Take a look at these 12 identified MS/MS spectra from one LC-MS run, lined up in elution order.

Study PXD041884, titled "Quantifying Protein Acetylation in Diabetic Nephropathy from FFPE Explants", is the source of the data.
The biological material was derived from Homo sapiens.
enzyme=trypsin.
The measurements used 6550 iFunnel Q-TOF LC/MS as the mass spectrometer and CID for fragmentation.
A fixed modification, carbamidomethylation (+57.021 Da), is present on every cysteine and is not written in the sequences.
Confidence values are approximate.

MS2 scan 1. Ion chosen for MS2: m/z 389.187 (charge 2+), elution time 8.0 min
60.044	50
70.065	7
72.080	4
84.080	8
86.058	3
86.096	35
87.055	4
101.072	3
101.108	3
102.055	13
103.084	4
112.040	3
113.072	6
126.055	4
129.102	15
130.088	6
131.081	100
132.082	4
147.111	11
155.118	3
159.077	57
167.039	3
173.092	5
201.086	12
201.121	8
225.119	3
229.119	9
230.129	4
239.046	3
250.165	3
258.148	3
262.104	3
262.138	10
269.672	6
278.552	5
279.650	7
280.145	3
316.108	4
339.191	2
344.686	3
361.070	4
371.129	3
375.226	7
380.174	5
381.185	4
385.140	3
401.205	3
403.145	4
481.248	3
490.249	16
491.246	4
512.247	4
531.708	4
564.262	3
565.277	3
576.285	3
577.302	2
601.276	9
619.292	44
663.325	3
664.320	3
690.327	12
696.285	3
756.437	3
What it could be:
1. SAEDLDK 99%
Peak assignments:
- y1, 147.111
- y2, 262.138
- y3, 375.226
- y4, 490.249
- y5, 619.292
- y6, 690.327
- b2, 159.077
- b4, 403.145
- y1-H2O, 129.102
- y1-NH3, 130.088
- y5-H2O, 601.276
- b4-H2O, 385.140
- a1, 60.044
- a2, 131.081
- prec-H2O 2+, 380.174
- internal AE-CO, 173.092
- internal AE, 201.086
- internal DL-CO, 201.121
- internal DL, 229.119
- immonium K-NH3, 84.080
- immonium L/I, 86.096
- immonium K, 101.108
- immonium E, 102.055

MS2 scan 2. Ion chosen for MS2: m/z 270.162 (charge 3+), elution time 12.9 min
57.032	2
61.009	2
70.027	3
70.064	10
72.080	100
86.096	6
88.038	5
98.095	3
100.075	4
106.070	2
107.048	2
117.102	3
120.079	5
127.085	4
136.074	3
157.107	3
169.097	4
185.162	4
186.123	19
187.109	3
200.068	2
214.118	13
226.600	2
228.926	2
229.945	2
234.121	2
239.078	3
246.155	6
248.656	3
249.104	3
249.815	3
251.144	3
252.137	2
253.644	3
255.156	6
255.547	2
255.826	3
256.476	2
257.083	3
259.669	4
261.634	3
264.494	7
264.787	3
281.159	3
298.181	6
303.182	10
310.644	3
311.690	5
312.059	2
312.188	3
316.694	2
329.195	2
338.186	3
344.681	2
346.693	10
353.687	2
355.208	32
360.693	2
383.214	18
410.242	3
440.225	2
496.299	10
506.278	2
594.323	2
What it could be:
1. VNVIHAR 90%
Peak assignments:
- y2, 246.155
- y3, 383.214
- y4, 496.299
- y4 2+, 248.656
- y6 2+, 355.208
- b2, 214.118
- y1-H2O, 157.107
- y6-NH3 2+, 346.693
- a2, 186.123
- immonium V, 72.080
- immonium L/I, 86.096

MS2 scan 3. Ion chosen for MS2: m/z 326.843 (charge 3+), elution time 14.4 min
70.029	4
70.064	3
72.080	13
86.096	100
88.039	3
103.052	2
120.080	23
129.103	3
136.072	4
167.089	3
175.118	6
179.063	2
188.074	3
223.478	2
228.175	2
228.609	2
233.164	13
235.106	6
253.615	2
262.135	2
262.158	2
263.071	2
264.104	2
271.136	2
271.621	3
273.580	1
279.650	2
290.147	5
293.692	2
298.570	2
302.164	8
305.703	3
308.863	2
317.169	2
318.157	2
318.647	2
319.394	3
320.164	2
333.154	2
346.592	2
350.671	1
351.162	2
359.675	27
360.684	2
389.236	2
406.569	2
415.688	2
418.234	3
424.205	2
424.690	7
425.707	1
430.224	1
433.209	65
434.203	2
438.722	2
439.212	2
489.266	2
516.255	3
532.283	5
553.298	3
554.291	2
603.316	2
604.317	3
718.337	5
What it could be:
1. LFDANKDR 90%
Peak assignments:
- y1, 175.118
- y2, 290.147
- y3, 418.234
- y4, 532.283
- y5, 603.316
- y5 2+, 302.164
- y6, 718.337
- y6 2+, 359.675
- y7 2+, 433.209
- y6-H2O 2+, 350.671
- y6-NH3 2+, 351.162
- y7-H2O 2+, 424.205
- y7-NH3 2+, 424.690
- a2, 233.164
- immonium L/I, 86.096
- immonium D, 88.039
- immonium F, 120.080

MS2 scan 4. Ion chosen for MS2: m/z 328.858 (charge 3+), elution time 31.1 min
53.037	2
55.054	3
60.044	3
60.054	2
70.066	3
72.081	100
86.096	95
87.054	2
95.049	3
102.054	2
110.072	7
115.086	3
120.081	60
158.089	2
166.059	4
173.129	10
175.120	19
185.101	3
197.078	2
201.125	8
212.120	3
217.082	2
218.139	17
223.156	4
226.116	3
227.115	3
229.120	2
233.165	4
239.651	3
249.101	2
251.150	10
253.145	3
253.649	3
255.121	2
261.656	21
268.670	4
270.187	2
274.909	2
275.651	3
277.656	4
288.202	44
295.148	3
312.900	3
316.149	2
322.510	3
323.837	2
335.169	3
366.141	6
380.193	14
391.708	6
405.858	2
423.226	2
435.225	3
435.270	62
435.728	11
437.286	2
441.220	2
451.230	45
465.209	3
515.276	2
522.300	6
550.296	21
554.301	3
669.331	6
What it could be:
1. LHEAVFLR 99%
Peak assignments:
- y1, 175.120
- y2, 288.202
- y3, 435.270
- y3 2+, 218.139
- b2, 251.150
- b3, 380.193
- b4, 451.230
- b4 2+, 226.116
- b5, 550.296
- b5 2+, 275.651
- a2, 223.156
- a5, 522.300
- immonium V, 72.081
- immonium L/I, 86.096
- immonium E, 102.054
- immonium H, 110.072
- immonium F, 120.081

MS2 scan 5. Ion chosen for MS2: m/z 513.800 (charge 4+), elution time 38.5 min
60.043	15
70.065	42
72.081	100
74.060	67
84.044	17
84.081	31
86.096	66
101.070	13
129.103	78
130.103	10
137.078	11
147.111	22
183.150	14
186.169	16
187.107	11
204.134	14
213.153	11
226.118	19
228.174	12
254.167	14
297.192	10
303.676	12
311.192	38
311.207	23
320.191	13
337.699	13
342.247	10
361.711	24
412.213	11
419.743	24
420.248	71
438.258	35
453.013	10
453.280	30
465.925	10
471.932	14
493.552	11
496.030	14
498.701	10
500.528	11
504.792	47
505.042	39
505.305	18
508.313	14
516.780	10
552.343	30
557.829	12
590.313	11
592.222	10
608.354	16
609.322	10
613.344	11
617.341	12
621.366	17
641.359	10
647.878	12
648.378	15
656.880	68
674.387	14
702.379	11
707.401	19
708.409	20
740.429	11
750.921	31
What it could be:
1. KVPQVSTPTLVEVSRNLGK 99%
Peak assignments:
- y1, 147.111
- y1 2+, 74.060
- y2, 204.134
- y6, 674.387
- y6 2+, 337.699
- y10 2+, 557.829
- y11 2+, 608.354
- y12 2+, 656.880
- y12 3+, 438.258
- y13 2+, 707.401
- y13 3+, 471.932
- y14 2+, 750.921
- b2, 228.174
- b4, 453.280
- b5, 552.343
- b6 2+, 320.191
- b7, 740.429
- y1-H2O, 129.103
- y2-NH3, 187.107
- y12-H2O 2+, 647.878
- y12-NH3 2+, 648.378
- b6-H2O, 621.366
- b6-H2O 2+, 311.192
- b7-H2O 2+, 361.711
- internal PQ, 226.118
- immonium S, 60.043
- immonium P, 70.065
- immonium V, 72.081
- immonium E-H2O, 84.044
- immonium K-NH3, 84.081
- immonium L/I, 86.096
- immonium Q, 101.070

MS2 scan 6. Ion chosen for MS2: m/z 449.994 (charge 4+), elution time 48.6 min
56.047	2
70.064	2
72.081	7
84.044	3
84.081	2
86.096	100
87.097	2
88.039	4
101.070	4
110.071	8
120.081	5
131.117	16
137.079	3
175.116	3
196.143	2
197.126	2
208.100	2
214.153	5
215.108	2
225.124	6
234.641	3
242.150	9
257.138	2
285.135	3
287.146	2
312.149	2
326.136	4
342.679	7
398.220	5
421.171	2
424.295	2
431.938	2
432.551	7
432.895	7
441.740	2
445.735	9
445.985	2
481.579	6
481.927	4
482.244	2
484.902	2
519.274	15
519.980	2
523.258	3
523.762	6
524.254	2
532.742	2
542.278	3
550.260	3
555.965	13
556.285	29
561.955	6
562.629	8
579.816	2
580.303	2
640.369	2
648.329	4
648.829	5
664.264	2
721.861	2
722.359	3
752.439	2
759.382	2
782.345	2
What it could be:
1. LQLFHLFVDSEHRR 99%
Peak assignments:
- y1, 175.116
- y3 2+, 234.641
- y5 2+, 342.679
- y8 2+, 523.258
- y10 2+, 648.329
- y10 3+, 432.551
- y11 2+, 721.861
- y11 3+, 481.579
- y12 3+, 519.274
- y13 3+, 561.955
- b2, 242.150
- b6, 752.439
- y4-NH3, 580.303
- y6-NH3, 782.345
- b2-NH3, 225.124
- b7-NH3 2+, 441.740
- a2, 214.153
- prec-NH3 4+, 445.735
- internal FH-CO, 257.138
- internal FH, 285.135
- immonium V, 72.081
- immonium E-H2O, 84.044
- immonium L/I, 86.096
- immonium D, 88.039
- immonium Q, 101.070
- immonium H, 110.071
- immonium F, 120.081
- prec-NH3 4+ isotope, 445.985
- y10 2+ isotope, 648.829
- y11 2+ isotope, 722.359

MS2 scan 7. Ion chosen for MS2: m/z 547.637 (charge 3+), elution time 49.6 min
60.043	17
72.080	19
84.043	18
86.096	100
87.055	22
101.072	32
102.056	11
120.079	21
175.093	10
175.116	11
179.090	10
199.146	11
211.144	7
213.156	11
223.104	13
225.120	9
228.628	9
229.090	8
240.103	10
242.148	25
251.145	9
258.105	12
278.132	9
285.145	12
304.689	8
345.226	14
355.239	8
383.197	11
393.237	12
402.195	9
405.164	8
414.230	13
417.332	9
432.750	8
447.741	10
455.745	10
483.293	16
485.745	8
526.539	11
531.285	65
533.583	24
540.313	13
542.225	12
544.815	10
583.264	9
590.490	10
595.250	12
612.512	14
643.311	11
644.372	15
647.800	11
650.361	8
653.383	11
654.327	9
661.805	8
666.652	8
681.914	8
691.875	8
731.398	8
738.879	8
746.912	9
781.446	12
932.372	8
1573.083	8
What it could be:
1. LQIQGLQESLGEGIR 99%
Peak assignments:
- y1, 175.116
- y3, 345.226
- y5, 531.285
- y6, 644.372
- y7, 731.398
- b2, 242.148
- b3, 355.239
- b4, 483.293
- b5, 540.313
- b7, 781.446
- y4-H2O 2+, 228.628
- y9-H2O 2+, 485.745
- y13-NH3 2+, 691.875
- b2-NH3, 225.120
- immonium S, 60.043
- immonium E-H2O, 84.043
- immonium L/I, 86.096
- immonium E, 102.056

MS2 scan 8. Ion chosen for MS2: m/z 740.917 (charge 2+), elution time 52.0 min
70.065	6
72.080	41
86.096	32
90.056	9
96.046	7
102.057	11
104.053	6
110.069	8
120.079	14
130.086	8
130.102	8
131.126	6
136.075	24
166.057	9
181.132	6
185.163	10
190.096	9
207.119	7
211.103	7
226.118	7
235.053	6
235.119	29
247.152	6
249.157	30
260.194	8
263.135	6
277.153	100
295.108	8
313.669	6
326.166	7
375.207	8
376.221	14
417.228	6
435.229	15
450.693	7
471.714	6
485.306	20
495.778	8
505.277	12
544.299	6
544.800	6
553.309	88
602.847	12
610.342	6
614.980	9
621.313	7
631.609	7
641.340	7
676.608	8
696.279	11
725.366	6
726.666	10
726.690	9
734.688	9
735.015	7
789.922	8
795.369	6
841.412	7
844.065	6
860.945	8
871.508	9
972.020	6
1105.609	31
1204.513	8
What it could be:
1. LYVPHSLWPQIK 90%
Peak assignments:
- y2, 260.194
- y4, 485.306
- y9, 1105.609
- y9 2+, 553.309
- y10 2+, 602.847
- b2, 277.153
- b3, 376.221
- y1-NH3, 130.086
- y8-H2O 2+, 495.778
- y9-H2O 2+, 544.299
- y9-NH3 2+, 544.800
- a2, 249.157
- internal PQ, 226.118
- internal PH, 235.119
- internal PHSLW, 621.313
- immonium P, 70.065
- immonium V, 72.080
- immonium L/I, 86.096
- immonium H, 110.069
- immonium Y, 136.075

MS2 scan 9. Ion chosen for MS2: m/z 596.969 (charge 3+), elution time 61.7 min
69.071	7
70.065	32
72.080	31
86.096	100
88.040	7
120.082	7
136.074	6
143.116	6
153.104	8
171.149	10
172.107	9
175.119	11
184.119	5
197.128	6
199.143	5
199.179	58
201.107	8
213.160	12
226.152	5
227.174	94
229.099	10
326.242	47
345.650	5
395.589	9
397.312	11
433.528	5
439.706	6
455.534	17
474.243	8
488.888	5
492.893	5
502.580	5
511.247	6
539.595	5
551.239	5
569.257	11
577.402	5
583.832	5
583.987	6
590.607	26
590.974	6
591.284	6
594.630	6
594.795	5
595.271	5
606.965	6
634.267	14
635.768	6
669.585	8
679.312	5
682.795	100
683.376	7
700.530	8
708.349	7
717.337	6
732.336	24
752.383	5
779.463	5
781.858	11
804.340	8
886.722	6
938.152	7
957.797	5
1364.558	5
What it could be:
1. LLVVPMDGSHWFTMR 90%
Peak assignments:
- y1, 175.119
- y10 2+, 634.267
- y11 2+, 682.795
- y12 2+, 732.336
- y13 2+, 781.858
- b2, 227.174
- b3, 326.242
- a2, 199.179
- prec-H2O 3+, 590.974
- prec-NH3 3+, 591.284
- internal VV-CO, 171.149
- internal VP, 197.128
- internal VV, 199.143
- internal PM-CO, 201.107
- internal LV, 213.160
- internal PM, 229.099
- immonium P, 70.065
- immonium V, 72.080
- immonium L/I, 86.096
- immonium D, 88.040
- immonium F, 120.082

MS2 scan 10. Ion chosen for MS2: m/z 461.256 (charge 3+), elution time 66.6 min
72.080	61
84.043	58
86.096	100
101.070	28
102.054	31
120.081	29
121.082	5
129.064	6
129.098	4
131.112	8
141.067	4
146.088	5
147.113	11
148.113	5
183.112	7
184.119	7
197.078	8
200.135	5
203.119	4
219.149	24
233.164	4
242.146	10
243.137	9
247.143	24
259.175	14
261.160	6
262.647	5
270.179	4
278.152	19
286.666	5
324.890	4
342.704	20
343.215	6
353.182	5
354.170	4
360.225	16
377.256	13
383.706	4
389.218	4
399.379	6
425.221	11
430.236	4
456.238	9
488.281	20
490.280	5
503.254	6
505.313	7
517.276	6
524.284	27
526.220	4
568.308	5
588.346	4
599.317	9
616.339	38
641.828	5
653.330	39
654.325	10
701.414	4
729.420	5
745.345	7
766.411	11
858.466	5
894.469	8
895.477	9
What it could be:
1. VFLQQLEVFMK 99%
Peak assignments:
- y1, 147.113
- y2, 278.152
- y3, 425.221
- y4, 524.284
- y4 2+, 262.647
- y5, 653.330
- y6, 766.411
- y6 2+, 383.706
- y7, 894.469
- y9 2+, 568.308
- b2, 247.143
- b3, 360.225
- b4, 488.281
- b5, 616.339
- b6, 729.420
- b7, 858.466
- y8-NH3 2+, 503.254
- b5-NH3, 599.317
- a2, 219.149
- a5, 588.346
- internal FL-CO, 233.164
- internal LQ, 242.146
- internal FL, 261.160
- internal FLQ, 389.218
- internal FLQQ, 517.276
- immonium V, 72.080
- immonium E-H2O, 84.043
- immonium L/I, 86.096
- immonium Q, 101.070
- immonium E, 102.054
- immonium F, 120.081
- y7 isotope, 895.477

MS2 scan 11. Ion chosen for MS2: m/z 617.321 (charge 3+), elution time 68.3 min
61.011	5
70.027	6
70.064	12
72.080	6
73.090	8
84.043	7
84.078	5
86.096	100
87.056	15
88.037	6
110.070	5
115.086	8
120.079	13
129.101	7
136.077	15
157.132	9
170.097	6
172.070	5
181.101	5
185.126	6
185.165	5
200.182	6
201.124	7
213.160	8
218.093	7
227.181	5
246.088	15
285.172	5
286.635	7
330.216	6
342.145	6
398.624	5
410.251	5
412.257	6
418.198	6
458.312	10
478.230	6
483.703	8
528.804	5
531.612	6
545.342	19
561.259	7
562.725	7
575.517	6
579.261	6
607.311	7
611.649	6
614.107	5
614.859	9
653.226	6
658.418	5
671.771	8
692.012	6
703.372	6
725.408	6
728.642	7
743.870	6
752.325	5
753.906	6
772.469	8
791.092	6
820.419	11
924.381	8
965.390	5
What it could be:
1. NMEDYLQALNISLAVR 90%
Peak assignments:
- y4, 458.312
- y5, 545.342
- y6, 658.418
- y7, 772.469
- b2, 246.088
- b5, 653.226
- b8, 965.390
- a1, 87.056
- a2, 218.093
- prec-NH3 3+, 611.649
- internal ALNI, 412.257
- immonium V, 72.080
- immonium E-H2O, 84.043
- immonium L/I, 86.096
- immonium Y, 136.077

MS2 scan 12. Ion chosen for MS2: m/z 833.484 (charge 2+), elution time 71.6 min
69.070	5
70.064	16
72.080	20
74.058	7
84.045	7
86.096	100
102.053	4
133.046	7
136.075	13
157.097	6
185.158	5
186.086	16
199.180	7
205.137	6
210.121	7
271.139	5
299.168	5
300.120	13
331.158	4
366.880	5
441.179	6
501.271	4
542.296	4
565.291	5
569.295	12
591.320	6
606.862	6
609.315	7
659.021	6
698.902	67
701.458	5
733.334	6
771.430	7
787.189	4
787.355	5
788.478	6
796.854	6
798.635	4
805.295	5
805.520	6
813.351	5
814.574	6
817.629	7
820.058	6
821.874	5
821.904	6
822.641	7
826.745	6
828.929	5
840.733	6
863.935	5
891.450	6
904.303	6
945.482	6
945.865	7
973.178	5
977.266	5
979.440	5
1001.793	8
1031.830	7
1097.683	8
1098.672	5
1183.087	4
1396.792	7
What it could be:
1. VGIPSDPLVSIGALISK 90%
Peak assignments:
- y7, 701.458
- y8, 788.478
- y11, 1097.683
- y12 2+, 606.862
- y14, 1396.792
- y14 2+, 698.902
- b2, 157.097
- b6, 569.295
- internal PSD, 300.120
- immonium P, 70.064
- immonium V, 72.080
- immonium L/I, 86.096